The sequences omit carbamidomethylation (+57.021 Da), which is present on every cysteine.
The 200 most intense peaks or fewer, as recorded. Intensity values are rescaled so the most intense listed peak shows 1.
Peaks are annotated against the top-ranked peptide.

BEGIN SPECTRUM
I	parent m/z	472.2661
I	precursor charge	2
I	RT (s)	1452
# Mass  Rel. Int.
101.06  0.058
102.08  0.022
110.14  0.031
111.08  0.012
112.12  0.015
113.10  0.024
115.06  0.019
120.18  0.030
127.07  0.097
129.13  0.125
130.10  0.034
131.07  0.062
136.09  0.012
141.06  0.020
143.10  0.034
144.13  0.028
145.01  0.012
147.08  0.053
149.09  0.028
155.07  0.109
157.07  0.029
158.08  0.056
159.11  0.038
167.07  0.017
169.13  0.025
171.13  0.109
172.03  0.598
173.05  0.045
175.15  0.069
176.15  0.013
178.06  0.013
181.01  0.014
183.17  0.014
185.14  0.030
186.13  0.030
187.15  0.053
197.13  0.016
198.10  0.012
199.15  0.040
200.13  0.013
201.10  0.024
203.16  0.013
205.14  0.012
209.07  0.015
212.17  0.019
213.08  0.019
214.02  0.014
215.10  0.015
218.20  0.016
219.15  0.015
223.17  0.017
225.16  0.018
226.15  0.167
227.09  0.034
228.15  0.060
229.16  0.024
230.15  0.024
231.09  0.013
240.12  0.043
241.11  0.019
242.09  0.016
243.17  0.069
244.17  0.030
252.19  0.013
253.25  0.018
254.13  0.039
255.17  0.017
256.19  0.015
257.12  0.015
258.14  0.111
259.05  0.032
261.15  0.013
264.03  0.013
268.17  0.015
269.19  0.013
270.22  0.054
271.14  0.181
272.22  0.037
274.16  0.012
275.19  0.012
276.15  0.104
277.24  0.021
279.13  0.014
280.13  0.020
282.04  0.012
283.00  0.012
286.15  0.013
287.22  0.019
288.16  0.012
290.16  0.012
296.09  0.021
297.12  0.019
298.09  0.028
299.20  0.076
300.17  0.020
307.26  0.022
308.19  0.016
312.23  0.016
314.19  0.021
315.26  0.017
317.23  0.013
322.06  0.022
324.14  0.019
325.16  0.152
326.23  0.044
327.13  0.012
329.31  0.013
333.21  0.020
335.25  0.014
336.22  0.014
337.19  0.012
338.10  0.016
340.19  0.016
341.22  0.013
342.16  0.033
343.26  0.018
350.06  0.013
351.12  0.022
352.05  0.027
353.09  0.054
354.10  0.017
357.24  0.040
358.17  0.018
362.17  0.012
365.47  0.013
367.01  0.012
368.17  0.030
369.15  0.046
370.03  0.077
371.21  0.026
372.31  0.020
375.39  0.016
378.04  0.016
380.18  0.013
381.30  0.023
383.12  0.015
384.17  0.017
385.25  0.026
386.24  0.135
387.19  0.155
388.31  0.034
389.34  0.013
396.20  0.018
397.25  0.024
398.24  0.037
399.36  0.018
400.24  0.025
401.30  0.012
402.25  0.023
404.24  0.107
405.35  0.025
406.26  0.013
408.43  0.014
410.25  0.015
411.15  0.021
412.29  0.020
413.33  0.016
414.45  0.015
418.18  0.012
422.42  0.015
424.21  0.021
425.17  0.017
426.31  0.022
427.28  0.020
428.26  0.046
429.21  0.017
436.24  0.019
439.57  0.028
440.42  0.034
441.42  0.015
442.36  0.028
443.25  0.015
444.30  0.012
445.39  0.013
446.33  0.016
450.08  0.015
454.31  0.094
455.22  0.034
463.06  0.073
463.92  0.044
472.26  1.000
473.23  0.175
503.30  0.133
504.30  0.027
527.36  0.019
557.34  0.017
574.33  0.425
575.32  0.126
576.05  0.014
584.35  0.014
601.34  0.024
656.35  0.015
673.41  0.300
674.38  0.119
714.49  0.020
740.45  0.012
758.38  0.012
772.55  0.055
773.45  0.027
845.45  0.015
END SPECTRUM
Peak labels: {"147.08": "y1 +K", "276.15": "y2 +E", "404.24": "y3 +Q", "503.30": "y4 +V", "574.33": "y5 +A", "673.41": "y6 +V", "772.55": "y7 +V", "172.03": "b2 +GN", "271.14": "b3 +V", "129.13": "y1-18", "258.14": "y2-18", "386.24": "y3-18", "155.07": "b2-17", "254.13": "b3-17", "353.09": "b4-17", "243.17": "a3", "387.19": "y3-17 or y7^2+", "354.10": "b4-17 isotope", "405.35": "y3 isotope", "504.30": "y4 isotope", "575.32": "y5 isotope", "674.38": "y6 isotope", "773.45": "y7 isotope"}
Best candidate: GNVVAVQEK, confident, 99%
PTMs: none
Molecular formula: C40H70N12O14
Precursor error: +4.4 ppm
From protein: NADH dehydrogenase (Tb10.6k15.0960, Q38A31)
Residues: 253-261
Neutral mass: 942.518 Da

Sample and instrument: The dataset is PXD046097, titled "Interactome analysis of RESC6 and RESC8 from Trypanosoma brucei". The sample analysed here came from Trypanosoma brucei. Sample details: strain: procyclic form 29-13; material: mitochondrial extract; extract: streptavidin pulldown of biotinylated proteins; genotype: RESC6-TurboID, RESC14 RNAi. enzyme=trypsin. Note that the data were acquired on Orbitrap Fusion Lumos with HCD fragmentation. Fragment masses are of low resolution, good to about 0.5 m/z.